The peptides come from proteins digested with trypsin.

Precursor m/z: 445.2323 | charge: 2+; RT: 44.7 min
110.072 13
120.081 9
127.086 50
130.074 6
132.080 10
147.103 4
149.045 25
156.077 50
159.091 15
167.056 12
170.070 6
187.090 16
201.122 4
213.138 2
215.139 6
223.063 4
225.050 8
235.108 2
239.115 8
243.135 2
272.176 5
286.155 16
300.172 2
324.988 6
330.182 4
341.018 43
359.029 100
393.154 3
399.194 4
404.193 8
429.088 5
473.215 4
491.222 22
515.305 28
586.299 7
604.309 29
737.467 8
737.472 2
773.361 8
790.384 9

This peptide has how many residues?
Length: 7 residues.

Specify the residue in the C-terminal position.
Histidine (H).

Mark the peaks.
y1 = 156.077, y3 = 404.193, y4 = 491.222, y5 = 604.309, y6 = 790.384, b2 = 286.155, y2-H2O = 239.115, y4-H2O = 473.215, y5-H2O = 586.299, Imm-H = 110.072, Imm-F = 120.081, Imm-W = 159.091

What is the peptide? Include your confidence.
- VWLSFTH (99%)